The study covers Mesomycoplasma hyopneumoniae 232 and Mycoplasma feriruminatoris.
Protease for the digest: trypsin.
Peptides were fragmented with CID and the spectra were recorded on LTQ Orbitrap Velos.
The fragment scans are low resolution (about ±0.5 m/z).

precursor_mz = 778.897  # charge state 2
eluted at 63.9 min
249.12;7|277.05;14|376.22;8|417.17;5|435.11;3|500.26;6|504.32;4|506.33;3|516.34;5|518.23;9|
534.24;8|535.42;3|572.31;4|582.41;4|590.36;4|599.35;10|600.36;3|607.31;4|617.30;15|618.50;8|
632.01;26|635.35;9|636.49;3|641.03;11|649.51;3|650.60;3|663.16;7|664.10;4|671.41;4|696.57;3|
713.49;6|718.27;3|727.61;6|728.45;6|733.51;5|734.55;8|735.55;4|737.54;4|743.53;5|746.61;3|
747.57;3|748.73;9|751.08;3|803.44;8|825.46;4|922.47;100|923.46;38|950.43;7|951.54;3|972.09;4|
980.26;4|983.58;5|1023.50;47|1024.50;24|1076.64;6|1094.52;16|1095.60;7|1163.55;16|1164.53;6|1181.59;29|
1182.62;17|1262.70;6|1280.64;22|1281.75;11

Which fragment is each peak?
y4 at 504.32, y7 at 825.46, y8 at 922.47, y9 at 1023.50, y10 at 1094.52, y11 at 1181.59, y12 at 1280.64, y12^2 at 641.03, b2 at 277.05, b3 at 376.22, b5 at 534.24, b6 at 635.35, b8 at 803.44, b11 at 1182.62, y11-18 at 1163.55, y12-18 at 1262.70, y12-18^2 at 632.01, b5-18 at 516.34, b6-18 at 617.30, a2 at 249.12, a5 at 506.33, a6 at 607.31, b5 iso1 at 535.42, b6 iso1 at 636.49, y8 iso1 at 923.46, y9 iso1 at 1024.50, y10 iso1 at 1095.60, y12 iso1 at 1281.75

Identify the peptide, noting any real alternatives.
1) IYVSATPASYEIDK (99%)

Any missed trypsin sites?
It has none.